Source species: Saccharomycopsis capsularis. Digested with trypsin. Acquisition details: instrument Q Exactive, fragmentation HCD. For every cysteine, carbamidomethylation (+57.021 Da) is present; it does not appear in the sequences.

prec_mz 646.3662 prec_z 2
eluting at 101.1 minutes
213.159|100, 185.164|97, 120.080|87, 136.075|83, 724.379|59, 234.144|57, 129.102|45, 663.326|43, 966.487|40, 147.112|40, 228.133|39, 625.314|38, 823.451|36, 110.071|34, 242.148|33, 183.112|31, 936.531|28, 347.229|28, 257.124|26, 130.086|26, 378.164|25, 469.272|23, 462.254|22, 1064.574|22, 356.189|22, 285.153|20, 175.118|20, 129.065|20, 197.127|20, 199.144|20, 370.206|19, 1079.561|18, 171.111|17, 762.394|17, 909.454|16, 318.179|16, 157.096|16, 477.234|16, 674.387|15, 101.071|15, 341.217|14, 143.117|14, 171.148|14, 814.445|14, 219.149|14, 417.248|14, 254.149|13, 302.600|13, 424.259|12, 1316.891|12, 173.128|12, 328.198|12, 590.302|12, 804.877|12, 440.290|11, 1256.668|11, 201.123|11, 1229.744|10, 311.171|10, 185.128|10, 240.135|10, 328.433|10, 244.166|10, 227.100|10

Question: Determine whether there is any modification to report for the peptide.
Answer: No.

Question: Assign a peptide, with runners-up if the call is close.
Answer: GAVGALVVYDISK, probability 99%

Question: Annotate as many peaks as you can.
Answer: a2 at 101.071, b2 at 129.065, y1-H2O at 129.102, y1-NH3 at 130.086, Imm-Y at 136.075, y1 at 147.112, b3 at 228.133, y2 at 234.144, int. GAL at 242.148, b4 at 285.153, a5 at 328.198, int. VGAL at 341.217, y3 at 347.229, b5 at 356.189, int. VYD at 378.164, y4 at 462.254, b6 at 469.272, int. VVYD at 477.234, y5 at 625.314, y6 at 724.379, y7 at 823.451, y8 at 936.531

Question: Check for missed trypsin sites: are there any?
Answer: No.

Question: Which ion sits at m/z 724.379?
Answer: The ion at m/z 724.379 is y6, corresponding to the last 6 residues (VYDISK), charge 1+.

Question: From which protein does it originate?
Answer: Rab family GTPase (DASC09_030390, A0AAV5QMN9, Saccharomycopsis crataegensis), residues 88 to 100.

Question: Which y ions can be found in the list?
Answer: y1, y2, y3, y4, y5, y6, y7 and y8.